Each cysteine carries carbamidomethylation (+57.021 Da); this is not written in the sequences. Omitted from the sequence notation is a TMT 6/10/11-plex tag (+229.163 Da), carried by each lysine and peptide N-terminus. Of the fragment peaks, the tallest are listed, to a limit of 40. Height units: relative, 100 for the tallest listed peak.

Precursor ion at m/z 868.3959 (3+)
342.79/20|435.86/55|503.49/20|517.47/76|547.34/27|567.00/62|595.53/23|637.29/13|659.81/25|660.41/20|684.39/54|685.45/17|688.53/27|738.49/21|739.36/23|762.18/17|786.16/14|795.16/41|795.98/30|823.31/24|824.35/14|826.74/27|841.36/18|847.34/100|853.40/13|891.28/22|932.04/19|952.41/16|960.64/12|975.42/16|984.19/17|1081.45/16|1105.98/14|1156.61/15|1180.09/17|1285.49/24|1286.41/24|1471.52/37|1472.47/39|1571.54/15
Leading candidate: AFVHWYVGEGM(ox)EEGEFS(fo)EAR
Posterior probability: 80%
Alternative assignments: nothing close
Ions assigned:
- 342.79: b4²⁺
- 435.86: b5²⁺
- 517.47: b6²⁺
- 547.34: b3
- 567.00: b7²⁺
- 595.53: b8²⁺
- 637.29: y5
- 659.81: b9²⁺
- 684.39: b4
- 685.45: b4+i
- 688.53: b10²⁺
- 762.18: b11²⁺
- 786.16: y14²⁺
- 823.31: y7
- 824.35: y7+i
- 826.74: b12²⁺
- 853.40: b5-NH3
- 891.28: b13²⁺
- 952.41: y8
- 960.64: y16²⁺
- 975.42: b15-H2O²⁺ or b15-NH3²⁺
- 984.19: b15²⁺
- 1081.45: y9
- 1105.98: b17-H2O²⁺
- 1285.49: y11
- 1286.41: y11+i
- 1471.52: y13
- 1472.47: y13+i

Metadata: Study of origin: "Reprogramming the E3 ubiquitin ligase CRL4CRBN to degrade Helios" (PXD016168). The origin of the sample is Homo sapiens. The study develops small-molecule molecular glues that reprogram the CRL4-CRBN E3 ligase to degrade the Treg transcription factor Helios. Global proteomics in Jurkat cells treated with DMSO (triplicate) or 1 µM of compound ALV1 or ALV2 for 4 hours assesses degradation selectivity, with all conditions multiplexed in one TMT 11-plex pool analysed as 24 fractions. Peptides were produced with trypsin as the protease. Acquired on Orbitrap Fusion Lumos with CID. MS2 resolution: low (0.5 m/z tolerance).